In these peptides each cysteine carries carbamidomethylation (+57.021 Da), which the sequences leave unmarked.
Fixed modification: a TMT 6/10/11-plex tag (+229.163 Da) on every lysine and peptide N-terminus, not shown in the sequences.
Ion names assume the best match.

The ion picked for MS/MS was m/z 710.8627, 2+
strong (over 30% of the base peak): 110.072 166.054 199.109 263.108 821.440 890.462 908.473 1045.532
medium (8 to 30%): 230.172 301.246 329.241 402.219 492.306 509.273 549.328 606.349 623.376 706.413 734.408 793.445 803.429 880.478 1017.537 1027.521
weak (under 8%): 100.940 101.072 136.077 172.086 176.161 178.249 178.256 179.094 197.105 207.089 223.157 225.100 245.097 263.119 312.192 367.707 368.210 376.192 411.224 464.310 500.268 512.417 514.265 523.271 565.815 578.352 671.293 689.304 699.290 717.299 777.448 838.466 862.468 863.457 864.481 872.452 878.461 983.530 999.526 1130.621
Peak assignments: 101.072 immonium Q | 110.072 immonium H | 136.077 immonium Y | 166.054 y1 | 197.105 internal SH-CO | 199.109 y2-CH4SO | 207.089 internal SH-H2O | 225.100 internal SH | 230.172 tag ion | 245.097 y2-H2O | 263.108 y2 | 301.246 a1 | 312.192 y3-CH4SO | 329.241 b1 | 376.192 y3 | 464.310 a2 | 492.306 b2 | 514.265 b8-H2O^2+ | 523.271 b8^2+ | 549.328 b3 | 578.352 a4 | 606.349 b4 | 706.413 a5 | 734.408 b5 | 793.445 a6 | 803.429 b6-H2O | 821.440 b6 | 880.478 a7 | 890.462 b7-H2O | 908.473 b7 | 1017.537 a8 | 1027.521 b8-H2O | 1045.532 b8
First choice: VYGGQSSHIPM(ox) (80%); or VYGGQSSHIP(ox)M (20%)
Taxon: Desulfitobacterium hafniense; Precursor neutral mass: 1419.711 Da

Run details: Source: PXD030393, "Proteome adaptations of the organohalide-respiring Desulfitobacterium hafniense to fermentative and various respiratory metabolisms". Species of origin: Desulfitobacterium hafniense DCB-2. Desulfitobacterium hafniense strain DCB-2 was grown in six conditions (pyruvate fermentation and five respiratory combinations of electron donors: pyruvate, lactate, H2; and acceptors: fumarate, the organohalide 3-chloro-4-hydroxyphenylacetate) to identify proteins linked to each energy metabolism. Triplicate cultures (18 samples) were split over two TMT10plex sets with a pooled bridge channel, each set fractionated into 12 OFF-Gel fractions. The sample: strain: DCB-2; material: cells; extract: OFF-Gel peptide fraction; fraction: 09. Protein digestion was performed with trypsin. The mass spectrometer used was Orbitrap Fusion Lumos, with HCD as the fragmentation method.